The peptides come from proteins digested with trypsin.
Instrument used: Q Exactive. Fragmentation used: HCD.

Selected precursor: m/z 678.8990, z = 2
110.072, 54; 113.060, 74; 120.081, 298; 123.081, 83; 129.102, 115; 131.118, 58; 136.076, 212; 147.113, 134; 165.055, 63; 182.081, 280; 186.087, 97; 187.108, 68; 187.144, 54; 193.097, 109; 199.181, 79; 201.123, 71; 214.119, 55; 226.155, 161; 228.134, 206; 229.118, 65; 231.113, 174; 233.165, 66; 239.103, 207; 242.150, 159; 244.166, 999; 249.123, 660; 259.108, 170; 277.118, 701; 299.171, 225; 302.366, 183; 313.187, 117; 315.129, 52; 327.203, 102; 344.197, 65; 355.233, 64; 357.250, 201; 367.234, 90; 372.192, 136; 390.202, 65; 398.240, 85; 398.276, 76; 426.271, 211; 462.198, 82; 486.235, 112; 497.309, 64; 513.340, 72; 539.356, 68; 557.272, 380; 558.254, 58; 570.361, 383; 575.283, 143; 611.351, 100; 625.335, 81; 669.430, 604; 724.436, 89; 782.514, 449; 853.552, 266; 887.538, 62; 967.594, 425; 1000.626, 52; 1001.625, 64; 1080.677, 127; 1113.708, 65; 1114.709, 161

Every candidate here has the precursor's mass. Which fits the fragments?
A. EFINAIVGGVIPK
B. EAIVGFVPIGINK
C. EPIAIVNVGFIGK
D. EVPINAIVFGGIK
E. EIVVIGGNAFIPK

A

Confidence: 99%
Matched peaks: 147.113 -> y(1), 244.166 -> y(2), 357.250 -> y(3), 513.340 -> y(5), 570.361 -> y(6), 669.430 -> y(7), 782.514 -> y(8), 853.552 -> y(9), 967.594 -> y(10), 1080.677 -> y(11), 277.118 -> b(2), 390.202 -> b(3), 575.283 -> b(5), 129.102 -> y(1)-18, 226.155 -> y(2)-18, 259.108 -> b(2)-18, 372.192 -> b(3)-18, 486.235 -> b(4)-18, 557.272 -> b(5)-18, 558.254 -> b(5)-17, 249.123 -> a(2), 186.087 -> int(NA), 214.119 -> int(VGG), 228.134 -> int(IN), 299.171 -> int(INA), 313.187 -> int(VGGV), 327.203 -> int(IVGG), 367.234 -> int(GVIP), 398.240 -> int(NAIV), 120.081 -> immonium F